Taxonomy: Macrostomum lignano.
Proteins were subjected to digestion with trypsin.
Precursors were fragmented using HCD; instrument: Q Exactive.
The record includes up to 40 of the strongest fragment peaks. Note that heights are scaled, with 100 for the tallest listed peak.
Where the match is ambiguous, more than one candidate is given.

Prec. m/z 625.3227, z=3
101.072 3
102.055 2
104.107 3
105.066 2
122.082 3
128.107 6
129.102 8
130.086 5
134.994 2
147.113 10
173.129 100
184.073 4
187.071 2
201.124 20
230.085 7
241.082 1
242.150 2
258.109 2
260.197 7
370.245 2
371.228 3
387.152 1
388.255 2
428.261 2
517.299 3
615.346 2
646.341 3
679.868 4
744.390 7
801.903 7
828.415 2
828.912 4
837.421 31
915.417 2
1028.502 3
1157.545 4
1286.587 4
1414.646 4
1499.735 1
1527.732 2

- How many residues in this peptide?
  It contains 16 residues.

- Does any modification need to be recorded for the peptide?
  None.

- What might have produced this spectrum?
  * SIADEERVNTLEEQLK 98%

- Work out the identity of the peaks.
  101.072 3 imm. Q
102.055 2 imm. E
104.107 3 n/a
105.066 2 n/a
122.082 3 n/a
128.107 6 n/a
129.102 8 y1-H2O
130.086 5 y1-NH3
134.994 2 n/a
147.113 10 y1
173.129 100 a2
184.073 4 n/a
187.071 2 int AD
201.124 20 b2
230.085 7 n/a
241.082 1 n/a
242.150 2 int QL
258.109 2 int EQ
260.197 7 y2
370.245 2 y3-H2O
371.228 3 y3-NH3
387.152 1 int EEQ
388.255 2 y3
428.261 2 n/a
517.299 3 y4
615.346 2 y10^2
646.341 3 y5
679.868 4 y11^2
744.390 7 y12^2
801.903 7 y13^2
828.415 2 y14-H2O^2
828.912 4 y14-NH3^2
837.421 31 y14^2
915.417 2 n/a
1028.502 3 n/a
1157.545 4 n/a
1286.587 4 n/a
1414.646 4 n/a
1499.735 1 n/a
1527.732 2 n/a